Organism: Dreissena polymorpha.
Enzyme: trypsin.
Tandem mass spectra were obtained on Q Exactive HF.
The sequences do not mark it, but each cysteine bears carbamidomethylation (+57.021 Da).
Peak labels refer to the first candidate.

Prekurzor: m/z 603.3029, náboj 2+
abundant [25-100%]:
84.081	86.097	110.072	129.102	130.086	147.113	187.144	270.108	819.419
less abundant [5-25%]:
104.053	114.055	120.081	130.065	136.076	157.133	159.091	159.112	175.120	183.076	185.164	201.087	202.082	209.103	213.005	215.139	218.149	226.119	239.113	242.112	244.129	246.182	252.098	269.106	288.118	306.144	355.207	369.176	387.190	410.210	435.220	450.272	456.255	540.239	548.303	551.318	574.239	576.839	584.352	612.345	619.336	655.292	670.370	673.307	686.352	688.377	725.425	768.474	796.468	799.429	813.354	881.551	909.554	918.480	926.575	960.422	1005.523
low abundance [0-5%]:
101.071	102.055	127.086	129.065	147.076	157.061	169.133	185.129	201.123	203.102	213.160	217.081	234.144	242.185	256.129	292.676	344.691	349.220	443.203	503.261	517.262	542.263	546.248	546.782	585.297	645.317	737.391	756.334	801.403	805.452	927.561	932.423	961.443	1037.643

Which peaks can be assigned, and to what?
84.081 -> imm(K-NH3), 104.053 -> imm(M), 110.072 -> imm(H), 114.055 -> b1+, 120.081 -> imm(F), 129.102 -> y1-H2O+, 130.086 -> y1-NH3+, 147.113 -> y1+, 183.076 -> b2-H2O+, 201.087 -> b2+, 246.182 -> y2+, 270.108 -> b3-H2O+, 288.118 -> b3+, 306.144 -> int TGF, 344.691 -> y6++, 369.176 -> b4-H2O+, 387.190 -> b4+, 410.210 -> y7++, 443.203 -> int HTGF, 450.272 -> y4+, 503.261 -> y9++, 546.782 -> y10++, 551.318 -> y5+, 655.292 -> b6+, 670.370 -> y6-H2O+, 688.377 -> y6+, 756.334 -> b7+, 801.403 -> y7-H2O+, 813.354 -> b8+, 819.419 -> y7+, 918.480 -> y8+, 932.423 -> a9+, 960.422 -> b9+, 1005.523 -> y9+

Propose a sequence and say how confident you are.
(+42.01)-ASSVMHTGFVK
Confidence: 0.99

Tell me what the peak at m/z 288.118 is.
m/z 288.118, ion b3+, the first 3 residues (ASS), charge 1+.

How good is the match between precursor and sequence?
Against the calculated m/z of 603.3028, the error is +0.2 ppm.

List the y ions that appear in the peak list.
y1, y2, y4, y5, y6, y7, y8, y9 and y10.

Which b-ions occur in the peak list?
b1, b2, b3, b4, b6, b7, b8 and b9.